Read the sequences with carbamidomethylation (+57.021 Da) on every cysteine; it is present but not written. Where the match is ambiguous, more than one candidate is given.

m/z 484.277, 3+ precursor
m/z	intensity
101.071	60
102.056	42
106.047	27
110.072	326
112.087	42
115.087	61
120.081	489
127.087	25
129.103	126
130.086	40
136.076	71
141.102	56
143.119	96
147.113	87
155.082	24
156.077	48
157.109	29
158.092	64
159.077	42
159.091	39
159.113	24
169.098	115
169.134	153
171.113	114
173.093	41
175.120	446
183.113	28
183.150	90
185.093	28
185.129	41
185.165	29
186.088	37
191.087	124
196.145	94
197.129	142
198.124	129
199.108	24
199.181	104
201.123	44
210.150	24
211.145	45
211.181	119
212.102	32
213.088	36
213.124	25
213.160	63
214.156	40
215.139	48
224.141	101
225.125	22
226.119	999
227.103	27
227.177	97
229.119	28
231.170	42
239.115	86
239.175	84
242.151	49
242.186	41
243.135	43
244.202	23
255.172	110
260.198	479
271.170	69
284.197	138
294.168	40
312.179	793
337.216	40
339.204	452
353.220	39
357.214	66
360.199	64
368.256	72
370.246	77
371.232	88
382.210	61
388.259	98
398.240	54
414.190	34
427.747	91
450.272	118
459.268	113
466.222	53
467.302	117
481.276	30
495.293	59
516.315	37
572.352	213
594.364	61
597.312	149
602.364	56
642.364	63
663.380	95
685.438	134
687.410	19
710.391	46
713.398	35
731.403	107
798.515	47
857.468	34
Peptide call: VPVGQLFLLGDHR
Confidence: 99%
Molecular formula: C67H107N19O17; Cleavages seen: 8 of 12; Protein's organism: Streptomyces rimosus; Order not fixed by the main ion series: V1-P2, V3-G4, L9-D11
Ion assignments: 312.179 [y2+], 120.081 [imm F], 175.120 [y1+], 110.072 [imm H], 169.134 [a2+], 597.312 [y5+], 197.129 [b2+], 284.197 [int. LLG], 158.092 [y1-NH3+], 642.364 [int. PVGQLF], 594.364 [b6+], 382.210 [int. PVGQ], 101.071 [imm Q], 495.293 [int. PVGQL], 398.240 [int. VGQL], 466.222 [y4-H2O+], 710.391 [y6+], 112.087 [imm R-NH3], 294.168 [y2-H2O+], 353.220 [b4+], 857.468 [y7+], 481.276 [b5+], 157.109 [y1-H2O+]

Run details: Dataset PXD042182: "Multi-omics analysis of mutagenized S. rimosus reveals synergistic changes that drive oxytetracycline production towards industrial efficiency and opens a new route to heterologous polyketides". Derived from Streptomyces rimosus subsp. rimosus. Sample details: material: cells. Digest: trypsin. Tandem mass spectra were obtained on Q Exactive HF. Fragments with a clear isotope pattern were recalculated as singly charged ions.